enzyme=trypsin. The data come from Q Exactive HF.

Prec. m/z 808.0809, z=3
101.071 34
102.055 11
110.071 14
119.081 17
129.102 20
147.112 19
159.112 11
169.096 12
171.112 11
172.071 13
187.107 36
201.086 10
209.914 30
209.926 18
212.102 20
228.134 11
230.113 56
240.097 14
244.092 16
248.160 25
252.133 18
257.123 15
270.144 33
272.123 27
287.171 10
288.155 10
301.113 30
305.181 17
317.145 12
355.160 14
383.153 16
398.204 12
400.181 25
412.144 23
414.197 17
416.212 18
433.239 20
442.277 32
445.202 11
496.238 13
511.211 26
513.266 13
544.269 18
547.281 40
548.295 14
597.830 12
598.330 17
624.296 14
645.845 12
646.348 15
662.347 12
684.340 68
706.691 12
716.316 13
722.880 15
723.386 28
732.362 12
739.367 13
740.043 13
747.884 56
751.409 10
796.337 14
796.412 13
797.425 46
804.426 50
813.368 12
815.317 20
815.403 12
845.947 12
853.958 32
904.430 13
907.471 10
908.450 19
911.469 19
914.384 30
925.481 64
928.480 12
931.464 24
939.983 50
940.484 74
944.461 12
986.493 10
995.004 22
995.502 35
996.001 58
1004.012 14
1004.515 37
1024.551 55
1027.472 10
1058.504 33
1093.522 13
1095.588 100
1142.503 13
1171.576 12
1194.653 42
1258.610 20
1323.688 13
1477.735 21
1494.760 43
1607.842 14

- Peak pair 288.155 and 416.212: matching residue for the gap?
  Taking the difference yields 128.057, in agreement with glutamine (Q), residue mass 128.059.

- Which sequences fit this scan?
  VSTQQGDVLGNEVAVQLHNGQTK [0.98]

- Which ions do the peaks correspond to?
  1095.588	y10
940.484	y18^2+i
684.340	y6
925.481	y8
996.001	b19^2+i
230.113	internal-TQ
747.884	y14^2
1024.551	y9
804.426	y15^2
939.983	y18^2
797.425	y7
1494.760	y14
1194.653	y11
547.281	y5
187.107	b2
995.502	b19^2
101.071	Imm-Q
270.144	b3-18
853.958	y16^2
301.113	internal-QGD
272.123	internal-GDV
400.181	internal-QGDV
248.160	y2
931.464	y18-17^2
995.004	y19-18^2
1477.735	y14-17
212.102	internal-TQ-18
433.239	y4
129.102	y1-18
908.450	y8-17
147.112	y1
911.469	y17^2
544.269	b5
416.212	b4
598.330	y11^2+i
414.197	internal-LGNE
244.092	internal-NE
257.123	internal-QQ
1004.012	y19^2
110.071	Imm-H
1607.842	y15
548.295	y10^2
716.316	b7
1323.688	y12
739.367	y14-17^2
172.071	internal-GN
597.830	y11^2
317.145	internal-STQ
662.347	y12^2
398.204	b4-18
169.096	b2-18
445.202	internal-STQQ
228.134	internal-VQ
102.055	Imm-E
159.112	a2
171.112	internal-LG
288.155	b3
907.471	y8-18
986.493	b19-18^2

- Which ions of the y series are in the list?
  y1, y2, y4, y5, y6, y7, y8, y9, y10, y11, y12, y14, y15, y16, y17, y18 and y19.

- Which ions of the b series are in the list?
  b2, b3, b4, b5, b7 and b19.